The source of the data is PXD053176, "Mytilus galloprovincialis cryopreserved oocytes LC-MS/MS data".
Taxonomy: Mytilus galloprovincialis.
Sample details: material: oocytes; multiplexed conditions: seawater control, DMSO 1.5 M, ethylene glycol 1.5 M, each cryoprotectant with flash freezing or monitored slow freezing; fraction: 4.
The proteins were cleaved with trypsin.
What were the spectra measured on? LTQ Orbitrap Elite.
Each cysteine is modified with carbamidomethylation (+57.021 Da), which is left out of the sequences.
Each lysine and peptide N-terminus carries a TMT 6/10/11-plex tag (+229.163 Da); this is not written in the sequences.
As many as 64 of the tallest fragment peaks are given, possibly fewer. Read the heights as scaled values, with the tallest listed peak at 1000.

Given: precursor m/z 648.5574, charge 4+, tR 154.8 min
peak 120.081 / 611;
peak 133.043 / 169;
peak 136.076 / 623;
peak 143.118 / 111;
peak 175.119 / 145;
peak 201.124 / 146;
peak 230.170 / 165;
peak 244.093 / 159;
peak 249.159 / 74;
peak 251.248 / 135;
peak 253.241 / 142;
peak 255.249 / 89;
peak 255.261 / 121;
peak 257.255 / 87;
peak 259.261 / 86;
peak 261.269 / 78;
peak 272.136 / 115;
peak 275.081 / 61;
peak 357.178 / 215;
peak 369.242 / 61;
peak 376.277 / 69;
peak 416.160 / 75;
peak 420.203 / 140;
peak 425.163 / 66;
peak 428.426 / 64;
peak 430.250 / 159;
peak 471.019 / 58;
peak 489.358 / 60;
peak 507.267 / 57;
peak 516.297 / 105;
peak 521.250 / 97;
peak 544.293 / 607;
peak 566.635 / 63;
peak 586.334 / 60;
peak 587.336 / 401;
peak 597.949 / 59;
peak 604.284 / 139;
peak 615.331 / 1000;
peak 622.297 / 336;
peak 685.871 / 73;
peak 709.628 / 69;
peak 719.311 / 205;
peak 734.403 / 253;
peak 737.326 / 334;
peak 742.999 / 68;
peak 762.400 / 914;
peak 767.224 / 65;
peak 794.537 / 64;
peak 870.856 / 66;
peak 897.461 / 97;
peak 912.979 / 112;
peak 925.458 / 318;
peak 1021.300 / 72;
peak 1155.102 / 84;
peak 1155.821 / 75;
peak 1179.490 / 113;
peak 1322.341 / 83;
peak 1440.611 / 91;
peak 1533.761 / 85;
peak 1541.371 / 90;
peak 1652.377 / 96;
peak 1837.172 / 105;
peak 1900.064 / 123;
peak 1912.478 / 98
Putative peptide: AENAFYLQDICNSVDTTMNR
Chance of being right: 0.99
Monoisotopic mass: 2590.1995 Da; Mass error: +0.4 ppm; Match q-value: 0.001; Protein: VWFD domain-containing protein (MGAL_10B092382A, A0A8B6HNF8); Neutral mass: 2590.200 Da
Fragment matches: 120.081 [F immonium]; 133.043 [C(cam) immonium]; 136.076 [Y immonium]; 175.119 [y1+]; 230.170 [cleaved tag]; 244.093 [internal-EN]; 272.136 [y2-NH3+]; 275.081 [internal-CN]; 357.178 [internal-LQD]; 420.203 [y3+]; 430.250 [b2+]; 516.297 [a3+]; 521.250 [y4+]; 544.293 [b3+]; 587.336 [a4+]; 604.284 [y5-H2O+]; 615.331 [b4+]; 622.297 [y5+]; 719.311 [y6-H2O+]; 734.403 [a5+]; 737.326 [y6+]; 762.400 [b5+]; 897.461 [a6+]; 925.458 [b6+]; 1179.490 [y10-H2O+]